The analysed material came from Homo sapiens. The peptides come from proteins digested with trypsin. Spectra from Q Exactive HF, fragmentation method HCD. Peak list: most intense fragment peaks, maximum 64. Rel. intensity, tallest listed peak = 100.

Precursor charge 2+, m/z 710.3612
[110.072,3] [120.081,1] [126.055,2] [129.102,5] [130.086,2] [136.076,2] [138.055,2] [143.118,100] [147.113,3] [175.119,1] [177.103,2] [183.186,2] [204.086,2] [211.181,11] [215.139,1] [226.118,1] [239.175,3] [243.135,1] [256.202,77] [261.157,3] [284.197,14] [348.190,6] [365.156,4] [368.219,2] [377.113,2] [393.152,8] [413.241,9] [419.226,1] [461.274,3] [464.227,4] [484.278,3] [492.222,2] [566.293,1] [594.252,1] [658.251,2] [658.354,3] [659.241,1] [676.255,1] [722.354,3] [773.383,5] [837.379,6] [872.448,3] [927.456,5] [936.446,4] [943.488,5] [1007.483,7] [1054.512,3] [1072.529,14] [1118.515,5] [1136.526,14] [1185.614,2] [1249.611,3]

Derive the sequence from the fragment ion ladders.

A neutral mass of 1418.708 Da follows from the precursor at m/z 710.3612 with charge 2+.

The y-ion series, read from the C-terminus, with a start of 19.018 (water plus a proton):
y1 147.113: +128.095 = K
y2 261.157: +114.044 = N
y3 348.190: +87.033 = S
y4 461.274: +113.084 = L/I
y6 722.354: +261.080 = a gap (could be C(+57.02) + T, or M(+15.99) + N, in either order)
y7 837.379: +115.025 = D
y8 936.446: +99.067 = V
y9 1007.483: +71.037 = A
y10 1136.526: +129.043 = E
y11 1249.611: +113.085 = L/I
Final y -> MH+: 170.10 = L/I with the terminal +57.02

b-ion ladder, read starting at the N-terminus, from a single proton (1.007):
b(n) 284.197: +283.190 = a gap, left open
b(n) 413.241: +129.044 = E
b(n) 484.278: +71.037 = A
b(n) 1072.529: +588.251 = a gap, left open
Beyond the last b ion, up to the whole peptide (MH+, less water): 329.18 = a gap, left open

These singly charged ions give only part of the sequence: (+57.02)-LLEAVD{261.080}LSNK. Read L as L or I.

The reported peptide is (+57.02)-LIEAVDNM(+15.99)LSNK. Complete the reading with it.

261.080 Da is NM(+15.99), whose residues add up to 261.078.
The peptide's calculated mass is 1418.708 Da.

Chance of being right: 0.85
Peak annotations:
- 129.102: y1-H2O
- 130.086: y1-NH3
- 143.118: a1
- 147.113: y1
- 215.139: int. IE-CO
- 243.135: int. IE
- 256.202: a2
- 261.157: y2
- 284.197: b2
- 348.190: y3
- 377.113: int. DNM(+15.99)
- 413.241: b3
- 461.274: y4
- 484.278: b4
- 658.354: y6-CH4SO
- 722.354: y6
- 773.383: y7-CH4SO
- 837.379: y7
- 872.448: y8-CH4SO
- 936.446: y8
- 943.488: y9-CH4SO
- 1007.483: y9
- 1072.529: b9
- 1118.515: y10-H2O
- 1136.526: y10
- 1185.614: y11-CH4SO
- 1249.611: y11